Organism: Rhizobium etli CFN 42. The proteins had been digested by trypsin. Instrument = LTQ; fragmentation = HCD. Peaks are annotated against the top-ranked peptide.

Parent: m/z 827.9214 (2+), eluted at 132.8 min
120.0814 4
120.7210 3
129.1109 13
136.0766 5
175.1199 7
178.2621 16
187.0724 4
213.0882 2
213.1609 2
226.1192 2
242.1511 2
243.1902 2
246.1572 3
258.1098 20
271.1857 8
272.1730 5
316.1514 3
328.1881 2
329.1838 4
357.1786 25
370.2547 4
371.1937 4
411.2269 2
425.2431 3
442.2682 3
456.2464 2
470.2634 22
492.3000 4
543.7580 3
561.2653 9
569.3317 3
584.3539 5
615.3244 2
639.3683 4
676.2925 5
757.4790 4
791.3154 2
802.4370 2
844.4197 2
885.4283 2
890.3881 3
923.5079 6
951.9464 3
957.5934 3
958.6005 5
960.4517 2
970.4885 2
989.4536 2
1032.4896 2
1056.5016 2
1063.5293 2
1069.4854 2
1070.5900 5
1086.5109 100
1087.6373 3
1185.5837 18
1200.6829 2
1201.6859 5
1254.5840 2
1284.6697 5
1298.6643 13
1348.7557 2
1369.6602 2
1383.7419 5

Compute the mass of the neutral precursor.
1653.828 Da = 2 × (m/z − 1.00728).

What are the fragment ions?
175.1199: y1+
246.1572: y2+
561.2653: y5+
676.2925: y6+
791.3154: y7+
890.3881: y8+
989.4536: y9+
1086.5109: y10+
543.7580: y10++
1185.5837: y11+
1298.6643: y12+
187.0724: b2+
258.1098: b3+
357.1786: b4+
470.2634: b5+
569.3317: b6+
1069.4854: y10-NH3+
329.1838: a4+
442.2682: a5+
213.1609: VL internal
242.1511: AAV internal
411.2269: PVVD internal

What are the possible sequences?
DAAVLVPVVDDGEEAR, 99%

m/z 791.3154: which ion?
The annotation at m/z 791.3154 is y7+, which stands for the last 7 residues (DDGEEAR), charge 1+.